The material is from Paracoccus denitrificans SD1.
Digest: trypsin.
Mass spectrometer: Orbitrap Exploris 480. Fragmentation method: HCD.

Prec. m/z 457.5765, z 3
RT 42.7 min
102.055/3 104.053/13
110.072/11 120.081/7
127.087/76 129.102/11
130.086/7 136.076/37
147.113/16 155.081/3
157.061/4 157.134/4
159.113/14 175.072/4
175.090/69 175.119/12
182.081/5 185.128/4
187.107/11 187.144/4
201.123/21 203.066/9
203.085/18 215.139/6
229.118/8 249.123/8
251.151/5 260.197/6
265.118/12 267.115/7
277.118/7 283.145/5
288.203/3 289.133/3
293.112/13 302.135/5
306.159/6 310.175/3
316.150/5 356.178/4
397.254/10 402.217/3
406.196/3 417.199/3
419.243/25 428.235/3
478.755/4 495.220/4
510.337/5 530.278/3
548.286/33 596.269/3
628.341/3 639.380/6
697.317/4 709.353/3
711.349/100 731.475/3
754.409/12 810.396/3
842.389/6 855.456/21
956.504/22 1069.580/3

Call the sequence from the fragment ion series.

Precursor record: m/z 457.5765 | charge 3+ | neutral mass 1369.708 Da.

y ions: C-terminus first, starting mass water plus a proton (19.018):
y1 147.113: +128.095 = K
y2 260.197: +113.084 = L/I
y3 397.254: +137.057 = H
y4 510.337: +113.083 = L/I
y5 639.380: +129.043 = E
y6 754.409: +115.029 = D
y7 855.456: +101.047 = T
y8 956.504: +101.048 = T
y9 1069.580: +113.076 = L/I
Taking the last y ion from MH+ leaves 301.13 = residues not identified by this step

b series | from N-terminus | start H+ (1.007):
b2 187.107: +186.100 = a gap consistent with S + V
b3 302.135: +115.028 = D

Putting the steps together: <gap 186.100>DLTTDELHLK. This is not a full sequence. Leu and Ile weigh the same, so both are written L.

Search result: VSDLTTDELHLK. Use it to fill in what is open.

186.100: VS, 186.100 by calculation
The peptide's calculated mass is 1369.709 Da.

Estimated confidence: 0.99
Annotation:
y1 147.113
y2 260.197
y3 397.254
y4 510.337
y5 639.380
y6 754.409
y7 855.456
y7++ 428.235
y8 956.504
y8++ 478.755
y9 1069.580
b2 187.107
b3 302.135
y1-H2O 129.102
y1-NH3 130.086
a2 159.113
internal SDL 316.150
internal SDLT 417.199
internal DELH 495.220
Imm-E 102.055
Imm-H 110.072